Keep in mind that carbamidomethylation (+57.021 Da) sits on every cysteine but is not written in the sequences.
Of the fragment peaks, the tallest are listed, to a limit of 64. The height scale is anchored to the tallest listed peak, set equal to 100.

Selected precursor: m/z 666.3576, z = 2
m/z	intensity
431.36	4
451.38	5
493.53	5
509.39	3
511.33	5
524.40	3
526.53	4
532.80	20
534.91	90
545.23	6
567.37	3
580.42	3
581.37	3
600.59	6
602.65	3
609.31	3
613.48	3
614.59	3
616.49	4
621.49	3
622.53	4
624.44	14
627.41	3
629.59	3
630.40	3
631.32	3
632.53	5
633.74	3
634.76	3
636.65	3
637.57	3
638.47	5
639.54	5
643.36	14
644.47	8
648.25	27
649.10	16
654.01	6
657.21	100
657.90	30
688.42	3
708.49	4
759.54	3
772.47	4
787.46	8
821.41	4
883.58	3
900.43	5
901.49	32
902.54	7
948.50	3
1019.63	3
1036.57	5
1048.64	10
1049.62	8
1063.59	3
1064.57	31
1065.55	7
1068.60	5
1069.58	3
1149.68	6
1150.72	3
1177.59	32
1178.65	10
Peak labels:
m/z 431.36: y3
m/z 511.33: b4
m/z 532.80: b8^2
m/z 624.44: b5
m/z 657.21: precursor-18^2
m/z 708.49: y5
m/z 787.46: b6
m/z 883.58: b7-18
m/z 901.49: b7
m/z 902.54: b7 iso1
m/z 1019.63: y8-18
m/z 1036.57: a8
m/z 1064.57: b8
m/z 1065.55: b8 iso1
m/z 1149.68: a9
m/z 1177.59: b9
m/z 1178.65: b9 iso1
Peptide: R[+10.0083]QSEIYNYIK[+8.0142] [near certain]
Mods: a heavy SILAC label on R1 and a heavy SILAC label on K10
Calculated mass: 1330.7000 Da
Precursor error: +0.5 ppm
Cleavages seen: 6 of 9
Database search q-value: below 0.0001
From protein: LexA repressor (lexA, A6QGP1)
Location: 7-16
Species: Staphylococcus aureus
Order not fixed by the main ion series: R1-E4

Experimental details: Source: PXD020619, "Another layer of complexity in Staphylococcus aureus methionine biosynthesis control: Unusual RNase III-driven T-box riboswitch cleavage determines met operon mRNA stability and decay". The sample originates from Staphylococcus aureus subsp. aureus str. Newman. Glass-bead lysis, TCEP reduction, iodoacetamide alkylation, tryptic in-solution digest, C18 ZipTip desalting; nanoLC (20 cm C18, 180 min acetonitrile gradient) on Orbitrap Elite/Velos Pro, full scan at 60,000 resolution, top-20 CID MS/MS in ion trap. Digestion protease: trypsin. Method used for fragmentation: CID. Expect fragment mass errors of up to 0.5 m/z.